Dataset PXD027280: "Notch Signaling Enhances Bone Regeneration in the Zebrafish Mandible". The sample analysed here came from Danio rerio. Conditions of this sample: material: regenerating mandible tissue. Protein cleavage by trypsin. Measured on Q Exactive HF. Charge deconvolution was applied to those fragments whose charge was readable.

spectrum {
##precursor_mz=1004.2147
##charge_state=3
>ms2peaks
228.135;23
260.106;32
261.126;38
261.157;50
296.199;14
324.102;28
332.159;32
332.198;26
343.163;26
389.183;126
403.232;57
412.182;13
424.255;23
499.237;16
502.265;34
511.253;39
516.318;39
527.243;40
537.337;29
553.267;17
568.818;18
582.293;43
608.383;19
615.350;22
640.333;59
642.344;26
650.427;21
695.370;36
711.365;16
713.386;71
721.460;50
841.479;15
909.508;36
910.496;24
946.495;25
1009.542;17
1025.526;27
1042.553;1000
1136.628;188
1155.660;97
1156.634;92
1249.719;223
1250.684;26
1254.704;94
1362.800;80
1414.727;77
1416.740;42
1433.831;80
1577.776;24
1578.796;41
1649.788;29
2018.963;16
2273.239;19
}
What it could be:
#1 LSVGADVAPVVQILAYC(cam)VLPSENVIAANK (confidence 99%)
PTMs: carbamidomethylation on C17 | Elemental formula: C135H224N34O41S | Matched intensity: 75% | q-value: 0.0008 | Protein match: Alpha-2 macroglobulin-like protein (a2m2e, B8QSI4) | Species: Danio rerio | Precursor neutral mass: 3009.622 Da
What each peak is: y10 = 1042.55, b13 = 1249.72, b12 = 1136.63, y11 = 1155.66, y12 = 1254.70, b14 = 1362.80, b15 = 1433.83, y13 = 1414.73, b8 = 713.39, internal PSENVI = 640.33, y4 = 403.23, y2 = 261.16, internal PSENV = 527.24, y5 = 516.32, b10 = 909.51, b8-H2O = 695.37, internal C(cam)V = 260.11, internal PVVQI = 537.34, internal YC(cam) = 324.10, y10-NH3 = 1025.53, b7 = 642.34, y3 = 332.20, internal ENV = 343.16, y14 = 1577.78, internal VQ = 228.14, internal PVVQ = 424.26, internal PVVQIL = 650.43, internal PVV = 296.20